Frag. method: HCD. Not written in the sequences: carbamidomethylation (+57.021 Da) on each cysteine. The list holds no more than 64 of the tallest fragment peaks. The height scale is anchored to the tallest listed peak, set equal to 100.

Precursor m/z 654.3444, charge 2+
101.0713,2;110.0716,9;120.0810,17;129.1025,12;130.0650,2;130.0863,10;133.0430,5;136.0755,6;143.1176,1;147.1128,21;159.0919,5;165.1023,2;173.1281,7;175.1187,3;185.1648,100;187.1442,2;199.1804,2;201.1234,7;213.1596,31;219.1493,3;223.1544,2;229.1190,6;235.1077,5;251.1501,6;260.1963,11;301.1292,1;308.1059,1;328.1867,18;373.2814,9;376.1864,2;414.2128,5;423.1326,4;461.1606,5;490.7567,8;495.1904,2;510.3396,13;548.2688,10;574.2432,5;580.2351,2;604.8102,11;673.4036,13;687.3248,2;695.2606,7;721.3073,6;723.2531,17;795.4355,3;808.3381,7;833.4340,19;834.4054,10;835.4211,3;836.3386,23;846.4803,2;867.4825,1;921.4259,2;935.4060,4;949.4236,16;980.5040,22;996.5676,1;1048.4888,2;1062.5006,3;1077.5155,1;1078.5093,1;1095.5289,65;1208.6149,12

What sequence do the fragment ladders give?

The precursor at m/z 654.3444, charge 2+, has a neutral mass of 1306.674 Da.

y series, read from the C-terminus, starting from water plus a proton (19.018):
y1 147.1128: +128.0950 = K
y2 260.1963: +113.0835 = L/I
y3 373.2814: +113.0851 = L/I
y4 510.3396: +137.0582 = H
y5 673.4036: +163.0640 = Y
y6 833.4340: +160.0304 = C(+57.02)
y7 980.5040: +147.0700 = F
y8 1095.5289: +115.0249 = D
y9 1208.6149: +113.0860 = L/I
Beyond the last y ion, up to the whole peptide (MH+): 99.07 = V

b ions, from the N-terminus, starting at a proton (1.007):
b2 213.1596: +212.1523 = a gap (could be L/I + V, in either order)
b3 328.1867: +115.0271 = D
b 935.4060: +607.2193 = a stretch of undetermined residues
b 1048.4888: +113.0828 = L/I
Last b ion to MH+ minus water: 241.18 = a gap (could be K + L/I, in either order)

Spectrum assigned to VLDFCYHLLK (calc. 1306.674 Da). Telling L from I takes more than these masses.

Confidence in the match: 99%
Labelled peaks: 147.11 [y1] | 260.20 [y2] | 373.28 [y3] | 510.34 [y4] | 673.40 [y5] | 833.43 [y6] | 980.50 [y7] | 490.76 [y7^2] | 1095.53 [y8] | 548.27 [y8^2] | 1208.61 [y9] | 604.81 [y9^2] | 213.16 [b2] | 328.19 [b3] | 935.41 [b7] | 1048.49 [b8] | 129.10 [y1-H2O] | 130.09 [y1-NH3] | 1077.52 [y8-H2O] | 1078.51 [y8-NH3] | 185.16 [a2] | 201.12 [LD-CO internal] | 223.15 [HL-CO internal] | 229.12 [LD internal] | 251.15 [HL internal] | 301.13 [YH internal] | 308.11 [FC internal] | 376.19 [LDF internal] | 414.21 [YHL internal] | 423.13 [DFC internal] | 461.16 [CYH internal] | 574.24 [CYHL internal] | 110.07 [imm. H] | 120.08 [imm. F] | 133.04 [imm. C(cam)] | 136.08 [imm. Y]